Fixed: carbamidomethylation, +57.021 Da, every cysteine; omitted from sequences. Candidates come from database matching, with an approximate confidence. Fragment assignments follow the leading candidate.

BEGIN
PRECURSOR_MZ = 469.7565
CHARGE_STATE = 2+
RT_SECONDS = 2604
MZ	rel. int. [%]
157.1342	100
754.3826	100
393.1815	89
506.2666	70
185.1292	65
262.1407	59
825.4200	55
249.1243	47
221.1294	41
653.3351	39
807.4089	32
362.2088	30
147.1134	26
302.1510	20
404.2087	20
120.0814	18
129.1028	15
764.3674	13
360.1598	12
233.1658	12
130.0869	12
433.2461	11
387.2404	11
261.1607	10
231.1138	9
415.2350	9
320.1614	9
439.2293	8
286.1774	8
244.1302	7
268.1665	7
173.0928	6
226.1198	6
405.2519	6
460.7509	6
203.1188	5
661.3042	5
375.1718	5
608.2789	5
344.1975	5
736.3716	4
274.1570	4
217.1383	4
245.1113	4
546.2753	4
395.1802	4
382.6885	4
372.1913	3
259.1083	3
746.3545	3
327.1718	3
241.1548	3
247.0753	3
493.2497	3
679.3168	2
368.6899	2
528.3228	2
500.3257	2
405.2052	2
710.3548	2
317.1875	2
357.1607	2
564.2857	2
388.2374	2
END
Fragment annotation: a2 (157.1342), y6 (754.3826), y3 (393.1815), y4 (506.2666), b2 (185.1292), y2 (262.1407), y7 (825.4200), int. TF (249.1243), int. TF-CO (221.1294), y5 (653.3351), y7-H2O (807.4089), int. TFI (362.2088), y1 (147.1134), int. ATF-H2O (302.1510), y7-H2O 2+ (404.2087), immonium F (120.0814), y1-H2O (129.1028), int. IMD (360.1598), int. FI-CO (233.1658), y1-NH3 (130.0869), b4 (433.2461), int. FI (261.1607), int. TF-H2O (231.1138), b4-H2O (415.2350), int. ATF (320.1614), b3 (286.1774), y2-H2O (244.1302), b3-H2O (268.1665), int. AT (173.0928), a4 (405.2519), prec-H2O 2+ (460.7509), y3-H2O (375.1718), int. TFI-H2O (344.1975), y6-H2O (736.3716), y2-NH3 (245.1113), y5 2+ (327.1718), int. MD (247.0753), int. TFIM (493.2497), y6-H2O 2+ (368.6899), b5-H2O (528.3228)
Rank 1: LATFIMDK
ID confidence: 99%
Other contenders: n/a
Molecular formula: C43H71N9O12S; Bonds covered: 7 of 7; Taxon: Homo sapiens; Order taken from the database: none

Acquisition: The specimen is from Homo sapiens. How were the ions fragmented? By HCD.